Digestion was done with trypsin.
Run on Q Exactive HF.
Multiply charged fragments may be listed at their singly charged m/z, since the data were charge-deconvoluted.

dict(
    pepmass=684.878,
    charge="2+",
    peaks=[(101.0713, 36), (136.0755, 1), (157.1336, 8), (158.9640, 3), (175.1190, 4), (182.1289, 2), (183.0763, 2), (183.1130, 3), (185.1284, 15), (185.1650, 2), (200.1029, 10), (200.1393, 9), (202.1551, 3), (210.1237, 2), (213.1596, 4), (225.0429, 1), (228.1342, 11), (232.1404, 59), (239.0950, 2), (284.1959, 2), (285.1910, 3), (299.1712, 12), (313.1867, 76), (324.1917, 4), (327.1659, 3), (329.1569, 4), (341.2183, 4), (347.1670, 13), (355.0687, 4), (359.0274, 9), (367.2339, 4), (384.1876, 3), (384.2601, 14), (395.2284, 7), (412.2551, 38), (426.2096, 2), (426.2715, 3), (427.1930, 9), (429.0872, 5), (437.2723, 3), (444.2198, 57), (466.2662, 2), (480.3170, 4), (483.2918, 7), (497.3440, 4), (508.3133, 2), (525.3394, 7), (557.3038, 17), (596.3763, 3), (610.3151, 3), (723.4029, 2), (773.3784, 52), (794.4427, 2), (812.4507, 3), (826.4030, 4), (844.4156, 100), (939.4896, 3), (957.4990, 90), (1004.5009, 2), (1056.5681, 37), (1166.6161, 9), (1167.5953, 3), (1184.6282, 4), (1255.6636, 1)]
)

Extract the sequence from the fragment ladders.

The uncharged mass of the precursor at m/z 684.878 (2+) is 1367.741 Da.

y ladder, read from the C-terminal end, beginning with water plus a proton (19.018):
y1 175.1190: +156.1012 = R
y2 232.1404: +57.0214 = G
y3 347.1670: +115.0266 = a gap consistent with D
y4 444.2198: +97.0528 = P
y5 557.3038: +113.0840 = L/I
y7 773.3784: +216.0746 = possibly C + L/I, or D + T, or E + S
y8 844.4156: +71.0372 = A
y9 957.4990: +113.0834 = L/I
y10 1056.5681: +99.0691 = V
y11 1184.6282: +128.0601 = Q
y12 1255.6636: +71.0354 = A
What is left from the last y ion to MH+: 113.09 = L/I

b ladder from the N-terminus, baseline proton = 1.007:
b2 185.1284: +184.1211 = possibly A + L/I
b3 313.1867: +128.0583 = Q
b4 412.2551: +99.0684 = V
b5 525.3394: +113.0843 = L/I
b6 596.3763: +71.0369 = A
b8 812.4507: +216.0744 = possibly C + L/I, or D + T, or E + S

Reading, N- to C-terminus: LAQVLA[216.0744]LP[115.0266]GR (unresolved stretches are given as masses). Leu and Ile weigh the same, so both are written L.

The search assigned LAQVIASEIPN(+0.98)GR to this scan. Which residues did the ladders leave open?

216.0744 = SE (calculated 216.075)
115.0266 = N(+0.98) (calculated 115.027)
The whole peptide comes to 1367.741 Da, against 1367.741 measured.

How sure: 0.99
Fragment assignments: y8+ at 844.4156; y9+ at 957.4990; b3+ at 313.1867; y2+ at 232.1404; y4+ at 444.2198; y7+ at 773.3784; b4+ at 412.2551; y10+ at 1056.5681; Q immonium at 101.0713; y5+ at 557.3038; b2+ at 185.1284; a4+ at 384.2601; y3+ at 347.1670; int(AQV) at 299.1712; int(QV) at 228.1342; int(AQ) at 200.1029; y11-H2O+ at 1166.6161; int(QV-CO) at 200.1393; y4-NH3+ at 427.1930; a2+ at 157.1336; b5+ at 525.3394; b4-NH3+ at 395.2284; y1+ at 175.1190; a5+ at 497.3440; int(QVI) at 341.2183; y8-H2O+ at 826.4030; y3-H2O+ at 329.1569; int(VI) at 213.1596; y11+ at 1184.6282; b6+ at 596.3763; y9-H2O+ at 939.4896; a3+ at 285.1910; y11-NH3+ at 1167.5953; b8+ at 812.4507; b8-H2O+ at 794.4427; int(VI-CO) at 185.1650; int(VIA) at 284.1959; y4-H2O+ at 426.2096; b5-NH3+ at 508.3133; y12+ at 1255.6636